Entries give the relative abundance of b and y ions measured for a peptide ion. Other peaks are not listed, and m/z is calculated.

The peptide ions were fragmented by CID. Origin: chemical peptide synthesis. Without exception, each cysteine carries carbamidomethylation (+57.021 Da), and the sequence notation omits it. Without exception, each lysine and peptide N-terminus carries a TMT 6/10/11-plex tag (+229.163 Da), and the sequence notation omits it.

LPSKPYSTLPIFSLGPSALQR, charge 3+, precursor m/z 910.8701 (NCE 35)
343.254 18 b_1
416.262 1 y_3
442.802 10 b_4^2+
487.299 2 y_4
572.860 7 b_6^2+
616.376 12 b_7^2+
643.367 4 y_12^2+
666.900 56 b_8^2+
671.383 21 y_6
699.909 3 y_13^2+
723.442 44 b_9^2+
728.405 39 y_7
771.968 7 b_10^2+
828.510 37 b_11^2+
841.489 13 y_8
875.480 1 y_16^2+
884.597 7 b_4
924.007 1 y_17^2+
928.521 18 y_9
945.561 21 b_13^2+
1002.103 12 b_14^2+
1030.613 16 b_15^2+
1075.589 20 y_10
1102.636 2 y_18^2+
1122.656 3 b_17^2+
1146.152 2 y_19^2+
1158.174 2 b_18^2+
1188.674 4 y_11
1194.678 100 y_20^2+
1214.716 2 b_19^2+
1278.746 4 b_20^2+
1285.726 86 y_12
1332.793 1 b_8
1398.810 5 y_13
1445.877 13 b_9
1499.858 2 y_14
1586.890 2 y_15
1847.006 7 y_17

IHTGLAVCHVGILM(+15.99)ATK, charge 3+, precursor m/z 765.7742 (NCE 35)
343.254 2 b_1
376.276 7 y_1
411.755 2 b_6^2+
461.286 2 y_6^2+
477.323 5 y_2
539.331 3 y_8^2+
541.305 4 b_8^2+
548.361 7 y_3
581.361 1 b_3
607.860 5 y_9^2+
609.834 25 b_9^2+
638.382 1 b_4
659.369 22 b_10^2+
687.875 13 y_10^2+
695.396 7 y_4
737.410 6 y_11^2+
744.421 100 b_12^2+
751.466 3 b_5
772.928 1 y_12^2+
800.963 14 b_13^2+
808.480 8 y_5
822.503 2 b_6
829.470 1 y_13^2+
857.981 4 y_14^2+
874.481 9 b_14^2+
910.000 7 b_15^2+
921.572 6 b_7
960.523 4 b_16^2+
977.034 6 y_16^2+
978.586 19 y_7
1077.654 2 y_8
1081.603 4 b_8
1374.751 4 b_11

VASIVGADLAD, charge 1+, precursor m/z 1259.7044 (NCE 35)
400.276 6 b_2
487.308 18 b_3
600.392 27 b_4
699.460 40 b_5
756.482 23 b_6
827.519 25 b_7
860.436 1 y_9
931.473 1 y_10
942.546 100 b_8
1055.630 63 b_9
1126.667 79 b_10